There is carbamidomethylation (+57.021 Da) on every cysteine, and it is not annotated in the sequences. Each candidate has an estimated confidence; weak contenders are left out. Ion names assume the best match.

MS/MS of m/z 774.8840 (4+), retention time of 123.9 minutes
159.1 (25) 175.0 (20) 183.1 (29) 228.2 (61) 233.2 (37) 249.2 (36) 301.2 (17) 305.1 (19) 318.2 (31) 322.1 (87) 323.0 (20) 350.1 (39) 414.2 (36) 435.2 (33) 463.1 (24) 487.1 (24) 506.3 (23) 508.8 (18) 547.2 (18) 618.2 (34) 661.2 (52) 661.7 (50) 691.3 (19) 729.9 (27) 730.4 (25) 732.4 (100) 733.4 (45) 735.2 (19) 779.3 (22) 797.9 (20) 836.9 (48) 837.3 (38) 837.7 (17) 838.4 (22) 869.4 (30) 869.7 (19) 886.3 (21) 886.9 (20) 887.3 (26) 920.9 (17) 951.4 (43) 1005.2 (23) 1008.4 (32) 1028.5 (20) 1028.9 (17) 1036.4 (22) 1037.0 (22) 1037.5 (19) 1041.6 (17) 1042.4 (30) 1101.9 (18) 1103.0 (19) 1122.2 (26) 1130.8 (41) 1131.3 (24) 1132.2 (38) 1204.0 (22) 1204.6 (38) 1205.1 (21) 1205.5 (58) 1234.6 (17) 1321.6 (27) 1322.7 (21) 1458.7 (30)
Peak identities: [(159.1, "imm W"), (175.0, "y1"), (228.2, "b2"), (414.2, "b3"), (435.2, "y8++"), (487.1, "y13+++"), (508.8, "y9++"), (547.2, "y5"), (661.2, "y12++"), (691.3, "y19+++"), (729.9, "y13++"), (732.4, "y7"), (733.4, "y7 isotope"), (735.2, "y20+++"), (779.3, "y14++"), (836.9, "y15++"), (869.4, "y8"), (886.3, "y16++"), (951.4, "y17++"), (1008.4, "y18++"), (1036.4, "y19++"), (1101.9, "y20++"), (1130.8, "y21++"), (1204.0, "y22++"), (1234.6, "y11"), (1321.6, "y12"), (1322.7, "y12 isotope"), (1458.7, "y13")]
Putative peptide: VKWYLFGMGNEVDVHSAFFHGQALTSR
Posterior probability: 99%
Mods: none | Molecular formula: C143H206N38O38S | Monoisotopic mass: 3095.5076 Da | Share of listed intensity explained: 47% | Bond coverage: 19 of 26 | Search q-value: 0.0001 | Measured neutral mass: 3095.507 Da

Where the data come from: The sample was prepared from Mus musculus. Proteins were digested with trypsin. Fragment masses are of low resolution, good to about 0.5 m/z.